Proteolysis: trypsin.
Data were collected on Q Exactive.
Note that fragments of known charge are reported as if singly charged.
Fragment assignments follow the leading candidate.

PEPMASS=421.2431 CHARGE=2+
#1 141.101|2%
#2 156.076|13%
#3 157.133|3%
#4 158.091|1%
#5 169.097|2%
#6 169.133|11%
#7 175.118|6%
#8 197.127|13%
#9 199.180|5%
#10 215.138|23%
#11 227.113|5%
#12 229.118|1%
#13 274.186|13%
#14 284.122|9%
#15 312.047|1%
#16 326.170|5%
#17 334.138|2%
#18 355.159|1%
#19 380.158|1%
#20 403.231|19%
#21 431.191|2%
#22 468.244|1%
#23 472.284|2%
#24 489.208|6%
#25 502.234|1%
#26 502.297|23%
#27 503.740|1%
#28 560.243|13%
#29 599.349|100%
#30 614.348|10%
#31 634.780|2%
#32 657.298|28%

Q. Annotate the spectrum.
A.
175.118 → y1+ +R
274.186 → y2+ +V
403.231 → y3+ +E
502.297 → y4+ +V
599.349 → y5+ +P
158.091 → y1-NH3+
215.138 → a2+
169.133 → int. PV-CO
197.127 → int. PV
229.118 → int. VE
326.170 → int. PVE

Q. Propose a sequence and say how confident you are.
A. ELPVEVR
Reliability: high, 99%

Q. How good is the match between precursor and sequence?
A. Error in ppm: +1.3 (calculated m/z 421.2425).

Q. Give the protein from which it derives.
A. Serine/threonine-protein kinase/endoribonuclease IRE2 (ERN2, Q76MJ5), residues 862 to 868.